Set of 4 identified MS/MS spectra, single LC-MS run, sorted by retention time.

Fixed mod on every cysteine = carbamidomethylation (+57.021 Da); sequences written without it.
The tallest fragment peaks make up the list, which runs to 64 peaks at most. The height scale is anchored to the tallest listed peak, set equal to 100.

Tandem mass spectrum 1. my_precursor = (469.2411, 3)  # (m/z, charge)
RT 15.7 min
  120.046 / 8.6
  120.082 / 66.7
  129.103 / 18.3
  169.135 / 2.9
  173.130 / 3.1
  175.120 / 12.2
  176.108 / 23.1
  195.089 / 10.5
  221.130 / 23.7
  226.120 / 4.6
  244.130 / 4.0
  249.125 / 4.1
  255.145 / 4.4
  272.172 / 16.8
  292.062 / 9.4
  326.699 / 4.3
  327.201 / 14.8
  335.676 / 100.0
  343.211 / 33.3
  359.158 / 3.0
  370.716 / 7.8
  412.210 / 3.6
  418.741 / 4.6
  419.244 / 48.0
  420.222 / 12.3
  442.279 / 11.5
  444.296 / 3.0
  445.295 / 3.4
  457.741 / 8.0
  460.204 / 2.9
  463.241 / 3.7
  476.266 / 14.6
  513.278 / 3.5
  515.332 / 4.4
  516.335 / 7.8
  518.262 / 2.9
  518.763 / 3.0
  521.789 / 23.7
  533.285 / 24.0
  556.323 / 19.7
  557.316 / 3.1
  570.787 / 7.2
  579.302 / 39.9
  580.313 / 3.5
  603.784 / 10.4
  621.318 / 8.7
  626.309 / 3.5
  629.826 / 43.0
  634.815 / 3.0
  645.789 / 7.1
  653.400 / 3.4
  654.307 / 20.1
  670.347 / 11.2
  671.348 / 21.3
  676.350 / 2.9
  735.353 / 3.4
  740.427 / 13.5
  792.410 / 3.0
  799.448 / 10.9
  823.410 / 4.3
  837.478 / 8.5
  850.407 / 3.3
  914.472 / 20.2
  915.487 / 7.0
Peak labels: y1 +R = 175.120, y2 +P = 272.172, y3 +A = 343.211, y4 +V = 442.279, y5 +N = 556.323, y6 +D = 671.348, y7 +K = 799.448, y8 +D = 914.472, y8++ = 457.741, y9++ +K = 521.789, y10++ +D = 579.302, y11++ +T = 629.826, y11+++ = 420.222, b2 +FT = 249.125, b7 = 850.407, y2-NH3 = 255.145, y9-NH3++ = 513.278, y10-NH3++ = 570.787, y11-NH3++ = 621.318, a2 = 221.130, prec-H2O+++ = 463.241, int(DK) = 244.130, int(DKD) = 359.158, int(TDKD) = 460.204, imm(F) = 120.082
Likeliest peptide: FTDKDKDNVAPR (prob. 99%)
Bonds covered: 11 of 11
Protein's organism: Homo sapiens

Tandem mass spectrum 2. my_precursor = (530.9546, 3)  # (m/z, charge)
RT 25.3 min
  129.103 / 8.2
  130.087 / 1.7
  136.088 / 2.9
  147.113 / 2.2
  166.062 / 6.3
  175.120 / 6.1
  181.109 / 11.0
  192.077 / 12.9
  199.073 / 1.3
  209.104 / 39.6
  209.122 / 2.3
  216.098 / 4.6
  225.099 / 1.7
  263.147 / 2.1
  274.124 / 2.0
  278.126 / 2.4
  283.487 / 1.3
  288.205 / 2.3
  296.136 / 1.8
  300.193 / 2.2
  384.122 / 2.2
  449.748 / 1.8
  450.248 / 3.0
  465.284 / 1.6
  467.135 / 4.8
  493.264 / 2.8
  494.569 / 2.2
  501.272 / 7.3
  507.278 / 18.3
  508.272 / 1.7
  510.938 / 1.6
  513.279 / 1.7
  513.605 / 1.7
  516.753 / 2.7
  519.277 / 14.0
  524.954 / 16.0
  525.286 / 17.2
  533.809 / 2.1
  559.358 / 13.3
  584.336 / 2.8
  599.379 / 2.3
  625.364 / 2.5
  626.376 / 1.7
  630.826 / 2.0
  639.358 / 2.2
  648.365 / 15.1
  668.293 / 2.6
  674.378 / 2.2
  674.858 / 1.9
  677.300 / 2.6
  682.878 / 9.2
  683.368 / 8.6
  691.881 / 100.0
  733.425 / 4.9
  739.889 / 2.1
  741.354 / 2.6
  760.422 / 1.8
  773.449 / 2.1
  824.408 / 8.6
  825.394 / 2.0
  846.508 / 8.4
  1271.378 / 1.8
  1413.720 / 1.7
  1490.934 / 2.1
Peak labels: y1 +R = 175.120, y2 +L = 288.205, y5 +LGT = 559.358, y7 +VD = 773.449, y8++ +R = 465.284, y9++ +H = 533.809, y10++ +T = 584.336, y11++ +Q = 648.365, y12++ +S = 691.881, y13+++ +H = 507.278, b2 +AH = 209.104, b3 +S = 296.136, b9++ = 516.753, y11-H2O++ = 639.358, y12-H2O++ = 682.878, y12-NH3++ = 683.368, b3-H2O = 278.126, a2 = 181.109, prec-H2O+++ = 524.954, int(SQ) = 216.098, int(HS) = 225.099, prec-H2O+++ M+1 = 525.286
Likeliest peptide: AHSQTHRVDLGTLR (prob. 99%)
Bonds covered: 10 of 13

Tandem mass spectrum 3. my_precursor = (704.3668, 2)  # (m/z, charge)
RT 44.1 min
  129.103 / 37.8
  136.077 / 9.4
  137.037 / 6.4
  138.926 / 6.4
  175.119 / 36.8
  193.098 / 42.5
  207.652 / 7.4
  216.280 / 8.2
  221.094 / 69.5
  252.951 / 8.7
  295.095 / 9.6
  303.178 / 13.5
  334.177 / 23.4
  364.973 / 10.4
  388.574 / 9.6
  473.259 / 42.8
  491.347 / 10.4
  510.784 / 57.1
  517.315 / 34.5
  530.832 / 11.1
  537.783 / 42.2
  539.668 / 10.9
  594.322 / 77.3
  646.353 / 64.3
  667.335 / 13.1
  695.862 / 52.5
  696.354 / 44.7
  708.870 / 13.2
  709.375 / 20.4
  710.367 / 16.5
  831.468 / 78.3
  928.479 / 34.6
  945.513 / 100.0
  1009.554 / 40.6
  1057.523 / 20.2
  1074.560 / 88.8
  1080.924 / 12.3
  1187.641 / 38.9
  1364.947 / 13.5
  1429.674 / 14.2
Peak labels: y1 +R = 175.119, y2 +Q = 303.178, y4 +TL = 517.315, y5 +E = 646.353, y7 +GK = 831.468, y8 +N = 945.513, y8++ = 473.259, y9 +E = 1074.560, y9++ = 537.783, y10 +L = 1187.641, y10++ = 594.322, b2 +GY = 221.094, b3 +L = 334.177, y8-NH3 = 928.479, y9-NH3 = 1057.523, y11-NH3++ = 667.335, a2 = 193.098, imm(Y) = 136.077
Likeliest peptide: GYLENGKETLQR (prob. 99%)
Bonds covered: 8 of 11

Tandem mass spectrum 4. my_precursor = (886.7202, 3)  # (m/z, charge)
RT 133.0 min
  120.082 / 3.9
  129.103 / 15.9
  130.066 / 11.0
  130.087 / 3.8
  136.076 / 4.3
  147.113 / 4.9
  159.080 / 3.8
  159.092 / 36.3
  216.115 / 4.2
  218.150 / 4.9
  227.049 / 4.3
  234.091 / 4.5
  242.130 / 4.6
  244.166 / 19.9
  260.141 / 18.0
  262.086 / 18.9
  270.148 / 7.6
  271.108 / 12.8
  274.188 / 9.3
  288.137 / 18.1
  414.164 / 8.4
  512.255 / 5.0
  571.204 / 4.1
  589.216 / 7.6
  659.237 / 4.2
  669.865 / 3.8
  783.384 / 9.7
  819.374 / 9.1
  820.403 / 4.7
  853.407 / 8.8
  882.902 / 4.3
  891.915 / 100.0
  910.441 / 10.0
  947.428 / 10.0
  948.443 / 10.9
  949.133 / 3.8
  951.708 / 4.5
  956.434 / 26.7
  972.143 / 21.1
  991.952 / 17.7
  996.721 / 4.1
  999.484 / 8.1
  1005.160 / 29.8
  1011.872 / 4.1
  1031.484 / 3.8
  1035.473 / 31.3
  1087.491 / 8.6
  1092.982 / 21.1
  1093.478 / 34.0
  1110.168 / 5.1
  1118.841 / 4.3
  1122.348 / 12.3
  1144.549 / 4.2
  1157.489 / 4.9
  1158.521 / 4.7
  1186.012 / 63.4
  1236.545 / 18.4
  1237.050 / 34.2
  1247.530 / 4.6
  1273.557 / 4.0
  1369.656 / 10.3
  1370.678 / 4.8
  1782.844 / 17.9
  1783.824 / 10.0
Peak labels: y1 +K = 147.113, y2 +A = 218.150, y4 +MY = 512.255, y6 +RD = 783.384, y11 = 1369.656, y15 = 1782.844, y15++ = 891.915, y16++ +E = 956.434, y17++ +A = 991.952, y18++ +S = 1035.473, y19++ +D = 1092.982, y20++ +E = 1157.489, y21++ +G = 1186.012, y22++ +T = 1236.545, b2 +WT = 288.137, y1-H2O = 129.103, y1-NH3 = 130.087, y15-H2O++ = 882.902, y16-H2O++ = 947.428, b22-H2O++ = 1247.530, a2 = 260.141, int(PNSD) = 414.164, imm(Y) = 136.076, imm(W) = 159.092, y19++ M+1 = 1093.478, y22++ M+1 = 1237.050
Likeliest peptide: WTGEDSAEPNSDSAEWIRDMYAK (prob. 99%)
Bonds covered: 13 of 22
Protein's organism: Homo sapiens

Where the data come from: Species of origin: Homo sapiens. Serum-free conditioned medium was filtered, concentrated (10 kDa cutoff), dissolved in urea/thiourea, reduced, alkylated, trypsin digested and desalted on C18 StageTips. 4 h gradient on a 50 cm C18 EasySpray column, Q Exactive top10 DDA. Recorded for this sample: strain: MDA-MB-231 bone tropic 1833 subclone; material: conditioned medium (secretome); treatment: hypoxia (1% oxygen); time: 24 h; medium: serum-free DMEM; method: label-free. Peptide fragmentation: HCD.